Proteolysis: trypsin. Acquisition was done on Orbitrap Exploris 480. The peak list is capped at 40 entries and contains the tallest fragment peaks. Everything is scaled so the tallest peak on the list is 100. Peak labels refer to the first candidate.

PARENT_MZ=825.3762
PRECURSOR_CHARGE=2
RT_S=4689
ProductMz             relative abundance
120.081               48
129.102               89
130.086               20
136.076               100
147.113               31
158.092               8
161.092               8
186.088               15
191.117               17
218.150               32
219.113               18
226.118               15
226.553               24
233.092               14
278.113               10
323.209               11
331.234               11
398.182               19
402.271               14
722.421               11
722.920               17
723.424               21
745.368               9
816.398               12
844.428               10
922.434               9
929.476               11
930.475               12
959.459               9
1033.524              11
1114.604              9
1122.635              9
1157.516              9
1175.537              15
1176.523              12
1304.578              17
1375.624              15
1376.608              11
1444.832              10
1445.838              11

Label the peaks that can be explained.
120.081 -> imm. F | 161.092 -> y2+ | 191.117 -> a2+ | 219.113 -> b2+ | 745.368 -> b6+ | 844.428 -> b7+ | 959.459 -> b8+ | 1157.516 -> b10-H2O+ | 1175.537 -> b10+ | 1304.578 -> b11+ | 1375.624 -> b12+

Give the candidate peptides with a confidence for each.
{"FALEFHVDTDEANAA": "almost certain"}